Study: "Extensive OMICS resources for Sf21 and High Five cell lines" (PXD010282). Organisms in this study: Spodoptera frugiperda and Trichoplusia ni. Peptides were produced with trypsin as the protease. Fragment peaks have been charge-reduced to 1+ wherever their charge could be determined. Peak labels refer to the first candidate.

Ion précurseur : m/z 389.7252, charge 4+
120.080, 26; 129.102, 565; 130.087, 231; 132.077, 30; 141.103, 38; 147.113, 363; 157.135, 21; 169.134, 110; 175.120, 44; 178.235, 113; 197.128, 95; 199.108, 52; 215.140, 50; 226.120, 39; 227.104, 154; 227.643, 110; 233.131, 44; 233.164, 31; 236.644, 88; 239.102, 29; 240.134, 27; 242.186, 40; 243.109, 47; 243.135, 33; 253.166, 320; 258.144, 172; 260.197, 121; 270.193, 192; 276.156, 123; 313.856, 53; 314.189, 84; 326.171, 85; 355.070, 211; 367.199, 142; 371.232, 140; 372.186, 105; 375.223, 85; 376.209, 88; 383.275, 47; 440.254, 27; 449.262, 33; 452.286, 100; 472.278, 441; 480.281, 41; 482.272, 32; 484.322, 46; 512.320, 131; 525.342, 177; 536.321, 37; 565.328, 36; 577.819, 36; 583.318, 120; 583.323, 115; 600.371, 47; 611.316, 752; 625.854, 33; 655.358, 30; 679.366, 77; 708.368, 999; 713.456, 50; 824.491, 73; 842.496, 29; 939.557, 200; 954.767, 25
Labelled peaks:
y1 147.11
y2 276.16
y3 375.22
y4 472.28
y4(2+) 236.64
y5 600.37
y6 713.46
y7 842.50
y8 939.56
y8(3+) 313.86
y1-H2O 129.10
y1-NH3 130.09
y2-H2O 258.14
y7-H2O 824.49
b2-CH4SO 197.13
b4-CH4SO 440.25
a2 233.13
int(PVE) 326.17
int(ELK) 371.23
Interpretation: M[Oxidation]LDKLPELKPVEK (almost certain, 99%)
Monoisotopic mass: 1554.8691 Da
Error: +1.7 ppm
Matched intensity: 36%
Bonds covered: 8 of 12
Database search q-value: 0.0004
Neutral mass: 1554.872 Da